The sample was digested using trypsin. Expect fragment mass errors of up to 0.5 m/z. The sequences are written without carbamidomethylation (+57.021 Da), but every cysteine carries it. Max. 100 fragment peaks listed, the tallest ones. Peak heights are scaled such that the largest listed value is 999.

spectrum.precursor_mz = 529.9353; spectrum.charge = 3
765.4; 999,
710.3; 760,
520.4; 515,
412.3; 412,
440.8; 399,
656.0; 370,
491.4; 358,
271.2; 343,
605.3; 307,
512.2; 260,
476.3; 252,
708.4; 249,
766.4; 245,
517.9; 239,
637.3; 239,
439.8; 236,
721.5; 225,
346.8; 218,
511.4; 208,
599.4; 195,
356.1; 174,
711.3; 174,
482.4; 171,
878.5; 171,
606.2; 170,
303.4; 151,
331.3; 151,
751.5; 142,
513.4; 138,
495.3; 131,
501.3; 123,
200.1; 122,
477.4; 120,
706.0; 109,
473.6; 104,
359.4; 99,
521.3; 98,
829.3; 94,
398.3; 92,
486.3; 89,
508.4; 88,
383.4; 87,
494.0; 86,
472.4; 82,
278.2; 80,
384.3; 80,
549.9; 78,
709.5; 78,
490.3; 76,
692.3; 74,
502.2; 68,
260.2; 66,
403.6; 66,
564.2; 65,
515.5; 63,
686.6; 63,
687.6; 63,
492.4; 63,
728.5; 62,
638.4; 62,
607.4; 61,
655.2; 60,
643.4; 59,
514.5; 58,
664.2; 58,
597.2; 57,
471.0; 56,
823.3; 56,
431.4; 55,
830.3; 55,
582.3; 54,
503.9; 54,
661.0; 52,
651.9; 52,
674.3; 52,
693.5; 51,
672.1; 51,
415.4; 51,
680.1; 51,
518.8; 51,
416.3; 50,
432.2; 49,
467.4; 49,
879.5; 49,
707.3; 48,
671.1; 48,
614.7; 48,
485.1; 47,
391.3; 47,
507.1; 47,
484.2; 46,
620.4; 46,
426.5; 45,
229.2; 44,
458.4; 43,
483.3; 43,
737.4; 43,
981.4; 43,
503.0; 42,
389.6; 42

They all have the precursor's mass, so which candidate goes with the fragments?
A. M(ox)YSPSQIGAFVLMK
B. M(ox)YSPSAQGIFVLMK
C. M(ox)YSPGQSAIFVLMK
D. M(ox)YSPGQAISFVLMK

Candidate A: M(ox)YSPSQIGAFVLMK. Number of matched b and y ions: 15 for A, 8 for B, 8 for C and 9 for D.

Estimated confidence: near certain
Assigned peaks: 765.4 y7, 710.3 b6, 412.3 b7(2+), 440.8 b8(2+), 656.0 b12(2+), 476.3 b9(2+), 708.4 y6, 766.4 y7 iso1, 637.3 y5, 439.8 y8(2+), 721.5 b13(2+), 599.4 b11(2+), 711.3 b6 iso1, 878.5 y8, 495.3 b4, 383.4 y7(2+), 278.2 y2, 709.5 y6 iso1, 490.3 y4, 564.2 b5-H2O, 638.4 y5 iso1, 823.3 b7, 582.3 b5, 879.5 y8 iso1